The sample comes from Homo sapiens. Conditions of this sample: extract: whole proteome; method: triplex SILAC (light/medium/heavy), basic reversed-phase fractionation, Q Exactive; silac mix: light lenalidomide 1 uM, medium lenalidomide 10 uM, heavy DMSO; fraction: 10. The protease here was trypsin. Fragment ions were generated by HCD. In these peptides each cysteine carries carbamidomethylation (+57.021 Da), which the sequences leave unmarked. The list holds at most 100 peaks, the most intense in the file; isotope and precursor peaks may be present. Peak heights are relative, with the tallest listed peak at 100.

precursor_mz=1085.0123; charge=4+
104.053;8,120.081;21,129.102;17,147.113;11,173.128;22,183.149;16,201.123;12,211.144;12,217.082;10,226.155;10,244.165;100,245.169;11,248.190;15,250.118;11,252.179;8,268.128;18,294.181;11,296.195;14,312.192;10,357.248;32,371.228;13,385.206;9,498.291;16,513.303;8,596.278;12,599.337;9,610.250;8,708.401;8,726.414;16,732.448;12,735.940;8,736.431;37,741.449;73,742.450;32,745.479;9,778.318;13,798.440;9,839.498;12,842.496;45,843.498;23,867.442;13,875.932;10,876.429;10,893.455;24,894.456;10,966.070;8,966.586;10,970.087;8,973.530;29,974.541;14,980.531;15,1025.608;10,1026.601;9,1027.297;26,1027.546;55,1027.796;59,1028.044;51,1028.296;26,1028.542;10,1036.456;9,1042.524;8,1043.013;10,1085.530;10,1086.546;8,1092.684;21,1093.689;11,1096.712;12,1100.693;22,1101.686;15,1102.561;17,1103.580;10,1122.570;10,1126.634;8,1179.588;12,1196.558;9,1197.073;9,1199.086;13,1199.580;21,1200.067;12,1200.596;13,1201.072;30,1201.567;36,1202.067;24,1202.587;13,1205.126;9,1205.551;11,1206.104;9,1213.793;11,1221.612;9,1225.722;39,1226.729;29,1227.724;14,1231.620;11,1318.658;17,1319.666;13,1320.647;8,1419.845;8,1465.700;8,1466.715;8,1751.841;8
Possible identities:
* SLPITIEMLKVPDDEEEEEQTCPSTFSEEMTPTSVIPK, 0.90
Modified residues: only the fixed ones
Elemental formula: C186H298N42O70S3
Calculated mass: 4336.0212 Da
Precursor mass error: -0.3 ppm
Matched intensity: 45%
Protein: Phosphatase and actin regulator 4 (PHACTR4, Q8IZ21)
Protein positions: 464-501
Species: Homo sapiens
Measured neutral mass: 4336.020 Da
Residues the ladder does not order: S1-L2, P3-K10, P12-C22, P23-T25, P32-V35
Labelled peaks: [(104.053, "Imm-M"), (120.081, "Imm-F"), (129.102, "y1-H2O"), (147.113, "y1"), (173.128, "a2"), (201.123, "b2"), (226.155, "y2-H2O"), (244.165, "y2"), (245.169, "y2+i"), (294.181, "internal PIT-H2O"), (312.192, "internal PIT"), (357.248, "y3"), (371.228, "y7^2"), (385.206, "internal PTSV"), (498.291, "internal PTSVI"), (736.431, "b7-H2O"), (741.449, "y7"), (742.450, "y7+i"), (842.496, "y8"), (843.498, "y8+i"), (875.932, "y16^2"), (876.429, "y16^2+i"), (973.530, "y9"), (974.541, "y9+i"), (980.531, "b9-H2O"), (1102.561, "y10"), (1126.634, "b10"), (1205.551, "b21-NH3^2"), (1225.722, "b11"), (1226.729, "b11+i"), (1227.724, "b11+2i"), (1231.620, "y11"), (1318.658, "y12"), (1319.666, "y12+i"), (1465.700, "y13"), (1466.715, "y13+i")]